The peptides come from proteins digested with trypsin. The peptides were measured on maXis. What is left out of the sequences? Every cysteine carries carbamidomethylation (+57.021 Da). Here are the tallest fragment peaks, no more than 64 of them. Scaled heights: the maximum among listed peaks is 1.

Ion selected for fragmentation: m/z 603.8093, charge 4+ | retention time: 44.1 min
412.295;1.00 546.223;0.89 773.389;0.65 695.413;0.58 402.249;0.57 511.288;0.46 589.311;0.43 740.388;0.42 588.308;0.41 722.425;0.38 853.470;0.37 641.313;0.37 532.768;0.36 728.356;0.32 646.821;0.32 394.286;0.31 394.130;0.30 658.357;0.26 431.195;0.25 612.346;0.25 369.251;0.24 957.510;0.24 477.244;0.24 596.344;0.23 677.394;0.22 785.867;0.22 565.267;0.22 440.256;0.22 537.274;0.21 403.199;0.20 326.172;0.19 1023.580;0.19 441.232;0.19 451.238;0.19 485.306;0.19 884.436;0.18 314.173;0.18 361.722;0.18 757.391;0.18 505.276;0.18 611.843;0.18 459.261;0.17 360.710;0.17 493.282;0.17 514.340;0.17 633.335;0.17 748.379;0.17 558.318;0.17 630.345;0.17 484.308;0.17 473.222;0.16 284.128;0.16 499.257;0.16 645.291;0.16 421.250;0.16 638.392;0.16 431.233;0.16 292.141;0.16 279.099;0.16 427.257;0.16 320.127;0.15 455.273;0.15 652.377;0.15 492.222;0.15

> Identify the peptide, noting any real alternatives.
AIKVPEGFDYDLYNRNDINR (prob. 99%)

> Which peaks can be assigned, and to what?
- 412.295: b4
- 546.223: int. PEGFD
- 695.413: b7
- 402.249: y3
- 589.311: y9^2
- 532.768: y8^2
- 728.356: y11^2
- 646.821: y10^2
- 394.286: b4-H2O
- 394.130: int. DYD
- 431.195: int. PEGF
- 957.510: b9
- 785.867: y12^2
- 326.172: int. VPE
- 451.238: y7^2
- 884.436: y7-NH3
- 284.128: int. PEG
- 638.392: b6
- 320.127: int. GFD

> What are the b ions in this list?
b4, b6, b7 and b9.

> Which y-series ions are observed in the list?
y3, y7, y8, y9, y10, y11 and y12.

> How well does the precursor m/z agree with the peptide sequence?
Theoretical m/z 603.8040; mass error +8.7 ppm.